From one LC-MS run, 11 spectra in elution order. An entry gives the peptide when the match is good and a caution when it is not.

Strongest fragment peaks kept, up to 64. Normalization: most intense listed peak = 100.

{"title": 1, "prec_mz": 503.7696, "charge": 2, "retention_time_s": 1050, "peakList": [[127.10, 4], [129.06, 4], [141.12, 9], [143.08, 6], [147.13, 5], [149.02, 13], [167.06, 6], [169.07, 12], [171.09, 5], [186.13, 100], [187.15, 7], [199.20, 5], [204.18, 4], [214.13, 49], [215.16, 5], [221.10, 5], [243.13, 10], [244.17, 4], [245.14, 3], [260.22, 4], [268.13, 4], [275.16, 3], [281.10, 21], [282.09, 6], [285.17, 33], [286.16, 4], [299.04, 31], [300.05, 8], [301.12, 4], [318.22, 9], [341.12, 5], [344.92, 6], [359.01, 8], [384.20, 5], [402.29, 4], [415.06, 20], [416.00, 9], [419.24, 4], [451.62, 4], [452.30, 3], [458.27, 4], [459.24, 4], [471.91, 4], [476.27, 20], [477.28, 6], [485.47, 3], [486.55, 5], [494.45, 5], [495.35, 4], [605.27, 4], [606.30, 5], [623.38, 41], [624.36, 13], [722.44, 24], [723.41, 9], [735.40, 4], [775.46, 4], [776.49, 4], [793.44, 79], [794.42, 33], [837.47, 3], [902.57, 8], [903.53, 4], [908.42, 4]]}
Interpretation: NVAVFGTNGK - 0.99
Modifications: none
Calculated monoisotopic mass: 1005.5243 Da
Species: Ruminiclostridium cellulolyticum
Residues whose order the peaks leave open: N1-V2
Peak identities: y1 = 147.13, a2 = 186.13, y2 = 204.18, b2 = 214.13, b3-NH3 = 268.13, b3 = 285.17, y3 = 318.22, b4 = 384.20, y4 = 419.24, y5-H2O = 458.27, y5 = 476.27, y5 13C = 477.28, y6-H2O = 605.27, y6-NH3 = 606.30, y6 = 623.38, y6 13C = 624.36, y7 = 722.44, y7 13C = 723.41, y8-NH3 = 776.49, y8 = 793.44, y8 13C = 794.42

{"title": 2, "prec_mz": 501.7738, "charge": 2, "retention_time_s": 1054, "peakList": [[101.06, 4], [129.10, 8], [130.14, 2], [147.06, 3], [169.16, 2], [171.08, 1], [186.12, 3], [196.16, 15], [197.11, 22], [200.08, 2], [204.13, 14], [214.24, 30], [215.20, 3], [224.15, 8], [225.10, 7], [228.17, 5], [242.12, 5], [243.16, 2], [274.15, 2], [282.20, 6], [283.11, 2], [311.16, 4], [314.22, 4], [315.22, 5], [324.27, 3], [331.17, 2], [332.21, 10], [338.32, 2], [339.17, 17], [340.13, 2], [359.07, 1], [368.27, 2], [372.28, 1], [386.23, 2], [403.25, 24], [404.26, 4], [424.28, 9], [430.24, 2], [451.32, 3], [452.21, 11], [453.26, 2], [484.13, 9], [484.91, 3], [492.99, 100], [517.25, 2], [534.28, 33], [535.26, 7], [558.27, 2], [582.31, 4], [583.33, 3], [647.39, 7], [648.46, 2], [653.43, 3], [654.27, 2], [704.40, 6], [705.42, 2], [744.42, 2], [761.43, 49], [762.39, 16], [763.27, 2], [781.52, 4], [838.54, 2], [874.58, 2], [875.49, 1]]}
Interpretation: QIGGLMAQGK - 0.99
Modifications: none
Calculated monoisotopic mass: 1001.5328 Da
Species: Ruminiclostridium cellulolyticum
Residues whose order the peaks leave open: none
Peak identities: a1 = 101.06, y1-H2O = 129.10, y1 = 147.06, y2-H2O = 186.12, y2 = 204.13, a2 = 214.24, b2-H2O = 224.15, b2 = 242.12, b3-NH3 = 282.20, y3-H2O = 314.22, y3-NH3 = 315.22, y6 2+ = 324.27, y3 = 332.21, b4-NH3 = 339.17, y4 = 403.25, y4 13C = 404.26, b5-H2O = 451.32, b5-NH3 = 452.21, b5-NH3 13C = 453.26, precursor-H2O 2+ = 492.99, y5 = 534.28, y5 13C = 535.26, b6-H2O = 582.31, y6 = 647.39, y6 13C = 648.46, b7-H2O = 653.43, y7 = 704.40, y7 13C = 705.42, y8 = 761.43, y8 13C = 762.39, b8-H2O = 781.52, y9 = 874.58, y9 13C = 875.49

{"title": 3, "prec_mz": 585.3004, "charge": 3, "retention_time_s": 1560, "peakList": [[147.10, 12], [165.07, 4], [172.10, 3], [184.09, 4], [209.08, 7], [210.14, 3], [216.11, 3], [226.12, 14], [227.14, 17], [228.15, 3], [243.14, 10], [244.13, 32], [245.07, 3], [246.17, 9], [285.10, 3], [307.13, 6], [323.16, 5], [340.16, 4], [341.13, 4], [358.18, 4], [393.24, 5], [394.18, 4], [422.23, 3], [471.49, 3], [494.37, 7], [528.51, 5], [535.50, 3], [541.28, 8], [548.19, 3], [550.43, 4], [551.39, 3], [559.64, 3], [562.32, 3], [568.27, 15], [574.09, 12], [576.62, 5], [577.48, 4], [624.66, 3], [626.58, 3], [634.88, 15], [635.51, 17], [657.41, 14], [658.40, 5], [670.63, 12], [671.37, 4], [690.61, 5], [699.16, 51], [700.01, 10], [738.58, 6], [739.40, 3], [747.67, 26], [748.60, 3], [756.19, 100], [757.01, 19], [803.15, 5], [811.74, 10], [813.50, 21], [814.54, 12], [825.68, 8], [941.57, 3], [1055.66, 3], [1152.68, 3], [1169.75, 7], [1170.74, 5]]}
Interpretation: DQNGAVNNKGVYTFVK - 0.99
Modifications: none
Calculated monoisotopic mass: 1752.8795 Da
Species: Ruminiclostridium cellulolyticum
Residues whose order the peaks leave open: D1-Q2, N8-K9, G10-V11
Peak identities: y1 = 147.10, a2 = 216.11, b2-H2O = 226.12, b2-NH3 = 227.14, b2 = 244.13, y2 = 246.17, b3-H2O = 340.16, b3-NH3 = 341.13, b3 = 358.18, y3 = 393.24, y4 = 494.37, y9 2+ = 528.51, b6-NH3 = 568.27, y11 2+ = 634.88, y5 = 657.41, y5 13C = 658.40, y12 2+ = 670.63, a7 = 671.37, y13 2+ = 699.16, y14 2+ = 756.19, y7 = 813.50, y7 13C = 814.54, y9 = 1055.66, y10-NH3 = 1152.68, y10 = 1169.75, y10 13C = 1170.74

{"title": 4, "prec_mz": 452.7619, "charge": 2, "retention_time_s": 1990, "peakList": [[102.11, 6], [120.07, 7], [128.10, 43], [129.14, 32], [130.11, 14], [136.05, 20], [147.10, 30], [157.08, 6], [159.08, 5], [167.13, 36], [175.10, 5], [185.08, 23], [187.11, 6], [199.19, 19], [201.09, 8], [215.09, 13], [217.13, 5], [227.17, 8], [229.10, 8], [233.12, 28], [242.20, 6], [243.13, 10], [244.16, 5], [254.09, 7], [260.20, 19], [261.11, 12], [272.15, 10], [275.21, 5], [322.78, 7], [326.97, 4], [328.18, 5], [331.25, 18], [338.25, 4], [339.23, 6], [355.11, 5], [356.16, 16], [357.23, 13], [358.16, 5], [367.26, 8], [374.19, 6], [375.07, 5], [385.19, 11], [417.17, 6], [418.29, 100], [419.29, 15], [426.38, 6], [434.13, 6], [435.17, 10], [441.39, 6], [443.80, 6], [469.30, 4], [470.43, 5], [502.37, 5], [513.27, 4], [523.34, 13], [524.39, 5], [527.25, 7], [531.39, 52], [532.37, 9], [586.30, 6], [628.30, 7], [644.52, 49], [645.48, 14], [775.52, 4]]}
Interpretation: EMLISALK - 0.99
Modifications: none
Calculated monoisotopic mass: 903.5099 Da
Species: Ruminiclostridium cellulolyticum
Residues whose order the peaks leave open: none
Peak identities: a1 = 102.11, y1 = 147.10, a2 = 233.12, y2-H2O = 242.20, b2-H2O = 243.13, y2 = 260.20, b2 = 261.11, y6 2+ = 322.78, y3 = 331.25, b3-H2O = 356.16, b3 = 374.19, y4 = 418.29, y4 13C = 419.29, precursor-H2O 2+ = 443.80, b4-H2O = 469.30, y5-H2O = 513.27, y5 = 531.39, y5 13C = 532.37, y6 = 644.52, y6 13C = 645.48, y7 = 775.52

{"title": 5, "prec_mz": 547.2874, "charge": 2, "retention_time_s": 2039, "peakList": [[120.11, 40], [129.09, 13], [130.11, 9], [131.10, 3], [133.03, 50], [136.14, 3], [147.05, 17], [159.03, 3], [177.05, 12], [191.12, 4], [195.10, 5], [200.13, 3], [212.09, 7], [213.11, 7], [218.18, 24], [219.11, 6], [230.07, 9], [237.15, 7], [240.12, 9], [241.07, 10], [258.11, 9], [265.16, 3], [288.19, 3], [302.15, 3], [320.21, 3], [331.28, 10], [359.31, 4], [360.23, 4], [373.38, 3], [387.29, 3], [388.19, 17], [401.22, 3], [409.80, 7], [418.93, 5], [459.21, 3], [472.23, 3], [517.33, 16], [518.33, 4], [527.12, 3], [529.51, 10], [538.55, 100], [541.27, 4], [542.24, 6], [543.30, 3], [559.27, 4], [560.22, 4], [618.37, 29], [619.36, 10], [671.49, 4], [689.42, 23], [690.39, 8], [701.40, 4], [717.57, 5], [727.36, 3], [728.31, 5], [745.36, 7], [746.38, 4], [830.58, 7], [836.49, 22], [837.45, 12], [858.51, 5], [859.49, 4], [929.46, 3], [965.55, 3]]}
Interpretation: QEFATWIAK - 0.99
Modifications: none
Calculated monoisotopic mass: 1092.5604 Da
Species: Ruminiclostridium cellulolyticum
Residues whose order the peaks leave open: none
Peak identities: Imm-F = 120.11, y1-H2O = 129.09, y1 = 147.05, Imm-W = 159.03, y2-H2O = 200.13, y2 = 218.18, a2 = 230.07, b2-H2O = 240.12, b2-NH3 = 241.07, b2 = 258.11, y3 = 331.28, b3-H2O = 387.29, b3-NH3 = 388.19, b4-NH3 = 459.21, y4 = 517.33, y4 13C = 518.33, precursor-H2O 2+ = 538.55, b5-H2O = 559.27, b5-NH3 = 560.22, y5 = 618.37, y5 13C = 619.36, y6-H2O = 671.49, y6 = 689.42, y6 13C = 690.39, b6-H2O = 745.36, y7 = 836.49, y7 13C = 837.45, b7-H2O = 858.51, b8-H2O = 929.46, y8 = 965.55

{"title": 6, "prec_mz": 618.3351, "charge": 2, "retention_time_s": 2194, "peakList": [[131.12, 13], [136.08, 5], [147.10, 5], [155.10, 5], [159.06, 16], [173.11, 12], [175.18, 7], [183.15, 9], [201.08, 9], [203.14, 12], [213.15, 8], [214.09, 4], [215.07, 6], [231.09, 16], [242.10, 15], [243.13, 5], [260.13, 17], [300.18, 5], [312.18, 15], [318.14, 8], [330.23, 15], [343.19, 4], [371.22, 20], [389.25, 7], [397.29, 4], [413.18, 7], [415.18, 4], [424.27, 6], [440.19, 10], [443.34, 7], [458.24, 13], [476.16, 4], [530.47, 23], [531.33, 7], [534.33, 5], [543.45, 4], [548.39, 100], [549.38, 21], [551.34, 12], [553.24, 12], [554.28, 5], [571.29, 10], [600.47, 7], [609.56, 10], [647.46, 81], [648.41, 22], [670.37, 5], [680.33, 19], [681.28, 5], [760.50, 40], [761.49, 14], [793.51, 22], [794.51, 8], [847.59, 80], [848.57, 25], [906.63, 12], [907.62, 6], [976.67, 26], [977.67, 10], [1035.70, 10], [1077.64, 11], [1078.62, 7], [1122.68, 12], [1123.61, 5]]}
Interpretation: SATESIVPYLR - 0.99
Modifications: none
Calculated monoisotopic mass: 1234.6558 Da
Species: Ruminiclostridium cellulolyticum
Residues whose order the peaks leave open: S1-A2, P8-L10
Peak identities: a2 = 131.12, Imm-Y = 136.08, b2 = 159.06, y1 = 175.18, b3-H2O = 242.10, b3 = 260.13, b4-H2O = 371.22, b4 = 389.25, y7 2+ = 424.27, b5-H2O = 458.24, b5 = 476.16, y9-H2O 2+ or y4-H2O = 530.47, y4 = 548.39, y4 13C = 549.38, b6-H2O = 571.29, precursor-H2O 2+ = 609.56, y5 = 647.46, y5 13C = 648.41, b7-H2O = 670.37, y6 = 760.50, y6 13C = 761.49, y7 = 847.59, y7 13C = 848.57, y8 = 976.67, y8 13C = 977.67, y9 = 1077.64, y9 13C = 1078.62

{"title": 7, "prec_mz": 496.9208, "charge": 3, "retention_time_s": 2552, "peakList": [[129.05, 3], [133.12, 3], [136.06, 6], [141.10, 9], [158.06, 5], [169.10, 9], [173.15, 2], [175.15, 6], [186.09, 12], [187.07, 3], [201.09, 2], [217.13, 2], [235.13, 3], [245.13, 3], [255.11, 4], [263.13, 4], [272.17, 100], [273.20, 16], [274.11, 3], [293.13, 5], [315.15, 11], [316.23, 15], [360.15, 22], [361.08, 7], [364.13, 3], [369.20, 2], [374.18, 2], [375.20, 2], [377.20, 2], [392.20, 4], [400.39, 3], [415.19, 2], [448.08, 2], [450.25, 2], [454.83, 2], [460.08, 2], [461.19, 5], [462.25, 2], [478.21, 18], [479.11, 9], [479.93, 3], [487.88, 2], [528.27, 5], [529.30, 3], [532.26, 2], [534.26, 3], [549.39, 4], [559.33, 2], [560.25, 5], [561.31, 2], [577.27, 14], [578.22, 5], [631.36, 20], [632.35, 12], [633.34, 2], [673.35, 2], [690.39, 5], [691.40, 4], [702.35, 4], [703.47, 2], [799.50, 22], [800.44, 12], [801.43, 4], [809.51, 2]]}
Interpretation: NAEYVIPAPFDPR - 0.99
Modifications: none
Calculated monoisotopic mass: 1487.7409 Da
Species: Ruminiclostridium cellulolyticum
Residues whose order the peaks leave open: N1-A2, F10-D11
Peak identities: Imm-Y = 136.06, b2-NH3 = 169.10, y1 = 175.15, b2 = 186.09, y2 = 272.17, b3 = 315.15, y5 2+ = 316.23, y3-H2O = 369.20, y7 2+ = 400.39, b4-NH3 = 461.19, b4-NH3 13C = 462.25, b4 = 478.21, y4 = 534.26, b5-NH3 = 560.25, b5-NH3 13C = 561.31, b5 = 577.27, b5 13C = 578.22, y5 = 631.36, b6 = 690.39, y6 = 702.35, y6 13C = 703.47, y7 = 799.50, y7 13C = 800.44

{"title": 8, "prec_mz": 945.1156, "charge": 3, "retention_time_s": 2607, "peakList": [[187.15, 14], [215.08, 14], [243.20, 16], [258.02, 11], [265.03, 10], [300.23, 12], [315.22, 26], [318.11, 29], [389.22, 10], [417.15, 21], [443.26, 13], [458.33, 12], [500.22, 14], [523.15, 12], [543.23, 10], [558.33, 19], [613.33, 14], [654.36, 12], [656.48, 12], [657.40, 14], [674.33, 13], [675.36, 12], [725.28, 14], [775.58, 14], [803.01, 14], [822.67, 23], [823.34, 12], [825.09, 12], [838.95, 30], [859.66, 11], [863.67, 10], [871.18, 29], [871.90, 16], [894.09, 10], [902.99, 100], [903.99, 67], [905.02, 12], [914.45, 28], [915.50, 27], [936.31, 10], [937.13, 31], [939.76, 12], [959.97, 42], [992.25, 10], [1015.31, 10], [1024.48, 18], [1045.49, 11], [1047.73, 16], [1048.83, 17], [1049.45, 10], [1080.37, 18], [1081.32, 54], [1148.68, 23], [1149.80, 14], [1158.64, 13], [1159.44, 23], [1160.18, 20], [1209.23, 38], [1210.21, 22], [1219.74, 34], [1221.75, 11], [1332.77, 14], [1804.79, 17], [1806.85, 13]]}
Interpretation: TTDVTGVIEIPEGTEM(ox)VMPGDHITM(ox)K - 0.75; alternatively TTDVTGVIEIPEGTEM(ox)VM(ox)PGDHITMK - 0.10; alternatively TTDVTGVIEIPEGTEMVM(ox)PGDHITM(ox)K - 0.05
Species: Ruminiclostridium cellulolyticum
Peak identities under the best match: b3-H2O = 300.23, b3 = 318.11, a4 = 389.22, b4 = 417.15, b5-H2O = 500.22, y9 2+ = 523.15, b7 = 674.33, y16-H2O 2+ = 894.09, y16 2+ = 902.99, y8 = 914.45, y9 = 1045.49, y19 2+ = 1080.37, y21 2+ = 1158.64, y22 2+ = 1209.23, b23 2+ = 1219.74, y16 = 1804.79

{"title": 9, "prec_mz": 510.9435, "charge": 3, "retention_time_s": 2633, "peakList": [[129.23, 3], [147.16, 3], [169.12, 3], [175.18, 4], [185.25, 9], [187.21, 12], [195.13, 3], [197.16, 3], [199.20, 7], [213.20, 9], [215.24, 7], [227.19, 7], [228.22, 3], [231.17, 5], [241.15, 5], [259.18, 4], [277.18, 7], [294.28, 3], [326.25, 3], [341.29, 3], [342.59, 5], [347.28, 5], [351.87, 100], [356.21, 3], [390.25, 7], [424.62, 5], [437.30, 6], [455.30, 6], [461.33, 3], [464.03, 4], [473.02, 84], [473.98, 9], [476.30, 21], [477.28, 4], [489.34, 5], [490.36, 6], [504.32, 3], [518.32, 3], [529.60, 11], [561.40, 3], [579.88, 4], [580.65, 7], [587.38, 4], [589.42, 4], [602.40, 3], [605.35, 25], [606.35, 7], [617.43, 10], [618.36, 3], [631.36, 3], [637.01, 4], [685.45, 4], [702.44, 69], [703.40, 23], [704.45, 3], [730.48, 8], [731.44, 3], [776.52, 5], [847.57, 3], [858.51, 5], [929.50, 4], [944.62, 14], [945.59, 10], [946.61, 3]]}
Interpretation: VLFEIAGVPEETAR - 0.99
Modifications: none
Calculated monoisotopic mass: 1529.8090 Da
Species: Ruminiclostridium cellulolyticum
Residues whose order the peaks leave open: V1-L2, F3-E4, T12-A13
Peak identities: y1 = 175.18, a2 = 185.25, b2 = 213.20, y3 = 347.28, y6 2+ = 351.87, y4 = 476.30, y4 13C = 477.28, b4 = 489.34, b5 = 602.40, y5 = 605.35, y5 13C = 606.35, y6 = 702.44, y6 13C = 703.40, b7 = 730.48, b7 13C = 731.44, y8 = 858.51, y9 = 929.50

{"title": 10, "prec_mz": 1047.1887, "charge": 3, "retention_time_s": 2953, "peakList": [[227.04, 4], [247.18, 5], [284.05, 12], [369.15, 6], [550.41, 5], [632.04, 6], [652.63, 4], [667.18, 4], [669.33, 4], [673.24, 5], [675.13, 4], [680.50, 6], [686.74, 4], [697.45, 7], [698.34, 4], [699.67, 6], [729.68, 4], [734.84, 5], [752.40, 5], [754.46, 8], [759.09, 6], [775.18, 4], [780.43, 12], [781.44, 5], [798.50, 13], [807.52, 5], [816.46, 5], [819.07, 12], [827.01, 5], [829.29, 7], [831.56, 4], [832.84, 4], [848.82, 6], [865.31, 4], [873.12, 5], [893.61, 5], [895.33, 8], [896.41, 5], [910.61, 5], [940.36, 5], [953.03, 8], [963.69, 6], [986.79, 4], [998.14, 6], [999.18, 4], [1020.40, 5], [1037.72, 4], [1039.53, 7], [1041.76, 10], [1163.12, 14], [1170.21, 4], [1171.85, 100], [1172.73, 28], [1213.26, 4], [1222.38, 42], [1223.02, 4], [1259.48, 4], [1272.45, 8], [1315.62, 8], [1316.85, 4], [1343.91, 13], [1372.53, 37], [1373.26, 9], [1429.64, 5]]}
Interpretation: GPEIGGSVTPPTNLGDVNGDGNKDALDFAALK - 0.90
Modifications: none
Calculated monoisotopic mass: 3138.5469 Da
Species: Ruminiclostridium cellulolyticum
Residues whose order the peaks leave open: G1-E3, S7-V8, P10-L14, G15-D20, G21-K23, D24-K32
Peak identities: b3 = 284.05, y12 2+ = 632.04, b8 = 697.45, b9-H2O = 780.43, b9-H2O 13C = 781.44, b9 = 798.50, y8-NH3 = 831.56, y18 2+ = 910.61, y9 = 963.69, y23 2+ = 1171.85, y24 2+ = 1222.38, y26 2+ = 1315.62, y27 2+ = 1343.91, y28 2+ = 1372.53

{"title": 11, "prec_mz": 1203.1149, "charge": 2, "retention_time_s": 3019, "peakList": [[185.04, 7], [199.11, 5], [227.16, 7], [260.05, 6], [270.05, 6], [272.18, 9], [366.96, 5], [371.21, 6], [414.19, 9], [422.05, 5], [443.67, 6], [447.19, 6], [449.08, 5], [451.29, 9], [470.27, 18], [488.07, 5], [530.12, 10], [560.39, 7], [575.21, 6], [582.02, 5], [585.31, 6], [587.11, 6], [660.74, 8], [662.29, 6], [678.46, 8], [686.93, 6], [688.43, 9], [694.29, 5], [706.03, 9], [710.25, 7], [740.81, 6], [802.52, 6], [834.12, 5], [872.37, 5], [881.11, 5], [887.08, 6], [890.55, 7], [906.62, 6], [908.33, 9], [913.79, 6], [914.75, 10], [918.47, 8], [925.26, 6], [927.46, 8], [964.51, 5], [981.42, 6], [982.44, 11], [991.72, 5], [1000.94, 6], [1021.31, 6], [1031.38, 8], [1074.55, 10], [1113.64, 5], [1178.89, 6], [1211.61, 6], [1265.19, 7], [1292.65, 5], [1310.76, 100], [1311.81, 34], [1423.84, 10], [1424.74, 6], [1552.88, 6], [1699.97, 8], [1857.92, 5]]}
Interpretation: LLYSAGTM(ox)EIPEGSEIIDVVPR - 0.99
Modifications: oxidation on M8
Calculated monoisotopic mass: 2404.2196 Da
Species: Ruminiclostridium cellulolyticum
Residues whose order the peaks leave open: Y3-A5, G6-T7, P11-I17, P21-R22
Peak identities: a2 = 199.11, b2 = 227.16, y2 = 272.18, y3 = 371.21, y4 = 470.27, y5 = 585.31, a7 = 678.46, b7-H2O = 688.43, b9-H2O = 964.51, b9 = 982.44, y12-H2O = 1292.65, y12 = 1310.76, y12 13C = 1311.81, y13 = 1423.84, y13 13C = 1424.74, y14 = 1552.88, y15 = 1699.97, y17 = 1857.92

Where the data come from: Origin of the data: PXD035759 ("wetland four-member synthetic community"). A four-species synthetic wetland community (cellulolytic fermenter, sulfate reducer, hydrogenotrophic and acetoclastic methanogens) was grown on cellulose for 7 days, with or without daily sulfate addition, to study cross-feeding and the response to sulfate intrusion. Sample details: organism: Ruminiclostridium cellulolyticum + Desulfovibrio vulgaris + Methanospirillum hungatei + Methanosaeta concilii; strain: H10 + Hildenborough + JF-1 + GP6; material: cells (quad-culture cell pellet); medium: modified VM medium with 10 g/L cellulose. Digested with trypsin. Instrument: LTQ Orbitrap Elite (fragmentation by HCD). Fragments were measured at unit resolution, so match them within 0.5 m/z.